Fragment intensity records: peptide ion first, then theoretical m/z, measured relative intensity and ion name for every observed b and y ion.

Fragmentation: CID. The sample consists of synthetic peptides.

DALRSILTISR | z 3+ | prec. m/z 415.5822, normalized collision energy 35
175.119  6% <y1>
187.071  19% <b2>
188.121  6% <y3 2+>
228.632  3% <b4 2+>
238.645  34% <y4 2+>
262.151  23% <y2>
272.148  4% <b5 2+>
295.187  52% <y5 2+>
300.155  3% <b3>
328.690  83% <b6 2+>
351.729  8% <y6 2+>
375.235  40% <y3>
385.232  100% <b7 2+>
395.245  5% <y7 2+>
435.756  42% <b8 2+>
456.257  5% <b4>
473.296  15% <y8 2+>
476.283  97% <y4>
492.298  13% <b9 2+>
529.838  78% <y9 2+>
535.814  8% <b10 2+>
543.289  6% <b5>
565.356  6% <y10 2+>
589.367  71% <y5>
656.373  35% <b6>
702.451  2% <y6>
769.457  17% <b7>
870.504  2% <b8>

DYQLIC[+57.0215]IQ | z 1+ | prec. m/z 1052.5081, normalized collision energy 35
407.156  6% <b3>
420.191  4% <y3>
520.240  15% <b4>
533.275  4% <y4>
633.324  22% <b5>
646.359  3% <y5>
774.418  3% <y6>
793.355  31% <b6>
906.439  100% <b7>
937.481  3% <y7>

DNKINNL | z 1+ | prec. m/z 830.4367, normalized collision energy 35
358.172  18% <b3>
360.188  3% <y3>
471.256  80% <b4>
473.272  7% <y4>
585.299  33% <b5>
601.367  28% <y5>
699.342  44% <b6>
715.410  100% <y6>

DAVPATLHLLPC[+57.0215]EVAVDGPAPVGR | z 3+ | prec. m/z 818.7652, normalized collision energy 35
232.140  2% <y2>
286.140  2% <b3>
428.262  19% <y4>
469.756  1% <y10 2+>
596.352  63% <y6>
653.373  76% <y7>
709.361  9% <b13 2+>
712.354  35% <y14 2+>
758.895  51% <b14 2+>
768.400  59% <y8>
794.414  74% <b15 2+>
843.948  79% <b16 2+>
867.468  23% <y9>
893.967  1% <y17 2+>
901.461  88% <b17 2+>
918.504  2% <b9>
929.972  100% <b18 2+>
938.505  16% <y10>
1014.017  53% <b20 2+>
1031.588  67% <b10>
1037.574  2% <y11>
1085.078  53% <y21 2+>
1112.078  85% <b22 2+>
1134.612  2% <y22 2+>
1140.588  4% <b23 2+>
1417.714  2% <b13>
1423.700  1% <y14>
1516.783  3% <b14>
1587.820  1% <b15>

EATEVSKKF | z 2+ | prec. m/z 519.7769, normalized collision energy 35
166.086  27% <y1>
201.087  17% <b2>
294.181  48% <y2>
302.135  17% <b3>
304.692  2% <y5 2+>
369.213  9% <y6 2+>
373.190  2% <b7 2+>
419.737  100% <y7 2+>
422.276  21% <y3>
431.177  19% <b4>
437.237  80% <b8 2+>
455.256  54% <y8 2+>
509.308  74% <y4>
530.246  11% <b5>
608.377  89% <y5>
617.278  8% <b6>
737.419  44% <y6>
745.373  15% <b7>
838.467  42% <y7>
873.468  44% <b8>
909.504  2% <y8>

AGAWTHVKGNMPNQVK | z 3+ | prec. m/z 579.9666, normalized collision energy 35
200.103  6% <b3>
244.645  1% <y4 2+>
246.181  4% <y2>
293.171  8% <y5 2+>
358.692  6% <y6 2+>
362.182  2% <b7 2+>
374.240  2% <y3>
386.182  14% <b4>
415.713  2% <y7 2+>
426.230  6% <b8 2+>
454.741  6% <b9 2+>
487.230  12% <b5>
488.283  9% <y4>
508.271  47% <y9 2+>
511.762  11% <b10 2+>
557.805  37% <y10 2+>
585.336  67% <y5>
624.289  10% <b6>
625.809  6% <b12 2+>
626.335  89% <y11 2+>
676.859  100% <y12 2+>
682.830  6% <b13 2+>
716.376  15% <y6>
723.357  27% <b7>
746.859  19% <b14 2+>
769.898  77% <y13 2+>
796.394  29% <b15 2+>
805.417  54% <y14 2+>
830.419  5% <y7>
833.928  56% <y15 2+>
851.452  5% <b8>
887.440  29% <y8>
908.474  2% <b9>
1015.535  9% <y9>
1022.517  2% <b10>
1114.604  4% <y10>
1153.557  2% <b11>

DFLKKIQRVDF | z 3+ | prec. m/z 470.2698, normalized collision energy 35
166.086  3% <y1>
263.103  14% <b2>
281.113  2% <y2>
373.234  2% <b6 2+>
376.187  2% <b3>
380.182  2% <y3>
389.216  5% <y6 2+>
453.264  15% <y7 2+>
515.314  2% <b8 2+>
517.311  35% <y8 2+>
536.283  3% <y4>
564.848  14% <b9 2+>
573.853  100% <y9 2+>
622.362  22% <b10 2+>
632.377  5% <b5>
647.388  6% <y10 2+>
664.341  11% <y5>
777.425  6% <y6>
905.520  6% <y7>

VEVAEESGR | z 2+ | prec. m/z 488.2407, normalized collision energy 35
229.118  64% <b2>
232.140  4% <y2>
319.172  10% <y3>
328.187  24% <b3>
374.185  15% <y7 2+>
399.224  14% <b4>
438.707  2% <y8 2+>
448.215  18% <y4>
528.266  7% <b5>
577.258  27% <y5>
648.295  56% <y6>
657.309  5% <b6>
744.341  3% <b7>
747.363  100% <y7>
876.406  4% <y8>

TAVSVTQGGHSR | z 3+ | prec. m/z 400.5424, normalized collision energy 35
173.092  14% <b2>
272.160  4% <b3>
371.683  6% <y7 2+>
421.217  5% <y8 2+>
456.231  2% <y4>
464.733  41% <y9 2+>
513.253  2% <y5>
514.268  100% <y10 2+>
549.786  4% <y11 2+>

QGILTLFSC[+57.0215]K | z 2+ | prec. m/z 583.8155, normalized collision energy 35
186.087  2% <b2>
299.171  35% <b3>
307.143  7% <y2>
327.668  2% <y5 2+>
378.191  1% <y6 2+>
394.175  60% <y3>
412.255  9% <b4>
434.733  12% <y7 2+>
491.276  5% <y8 2+>
513.303  11% <b5>
519.786  11% <y9 2+>
541.244  89% <y4>
626.387  7% <b6>
654.328  83% <y5>
755.376  100% <y6>
773.456  10% <b7>
860.488  2% <b8>
868.460  65% <y7>
981.544  9% <y8>
1020.518  2% <b9>
1038.565  12% <y9>

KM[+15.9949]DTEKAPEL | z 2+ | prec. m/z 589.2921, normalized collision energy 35
276.138  1% <b2>
358.197  31% <y3>
391.165  3% <b3>
429.234  9% <y4>
459.223  3% <b8 2+>
492.212  9% <b4>
523.745  22% <b9 2+>
525.245  2% <y9 2+>
557.329  100% <y5>
621.255  4% <b5>
686.372  3% <y6>
749.350  9% <b6>
787.420  5% <y7>
820.387  21% <b7>
902.447  6% <y8>
1049.482  13% <y9>